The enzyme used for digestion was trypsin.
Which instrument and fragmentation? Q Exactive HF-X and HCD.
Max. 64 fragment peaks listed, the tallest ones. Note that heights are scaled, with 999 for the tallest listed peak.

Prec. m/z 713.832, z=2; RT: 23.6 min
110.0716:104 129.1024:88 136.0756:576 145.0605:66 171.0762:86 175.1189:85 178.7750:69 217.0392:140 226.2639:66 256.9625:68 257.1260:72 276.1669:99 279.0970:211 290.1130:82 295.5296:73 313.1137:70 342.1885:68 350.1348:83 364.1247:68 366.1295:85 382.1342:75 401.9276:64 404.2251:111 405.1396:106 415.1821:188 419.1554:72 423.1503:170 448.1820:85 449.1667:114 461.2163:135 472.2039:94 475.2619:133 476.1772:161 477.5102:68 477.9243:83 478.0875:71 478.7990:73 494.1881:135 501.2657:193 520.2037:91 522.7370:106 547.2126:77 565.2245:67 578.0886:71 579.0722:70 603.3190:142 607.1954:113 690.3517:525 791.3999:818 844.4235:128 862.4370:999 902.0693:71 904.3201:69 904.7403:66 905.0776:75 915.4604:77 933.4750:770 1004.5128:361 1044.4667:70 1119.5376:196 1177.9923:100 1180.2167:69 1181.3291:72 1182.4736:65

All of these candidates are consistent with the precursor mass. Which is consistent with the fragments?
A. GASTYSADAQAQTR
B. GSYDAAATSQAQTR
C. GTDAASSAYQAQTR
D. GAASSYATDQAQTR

Answer: B, GSYDAAATSQAQTR. Count the b and y ions that match: 5 for A, 15 for B, 5 for C and 5 for D.

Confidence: 0.99
Matched peaks:
y8 862.4370
y7 791.3999
y9 933.4750
imm(Y) 136.0756
y6 690.3517
y10 1004.5128
int. YD 279.0970
y11 1119.5376
b4 423.1503
b5-H2O 476.1772
y5 603.3190
b5 494.1881
y4 475.2619
y8-H2O 844.4235
y3 404.2251
b4-H2O 405.1396
y2 276.1669
y1 175.1189
int. SYD 366.1295
int. YDA 350.1348
b3-H2O 290.1130
b6-H2O 547.2126
y9-H2O 915.4604
b6 565.2245
b2 145.0605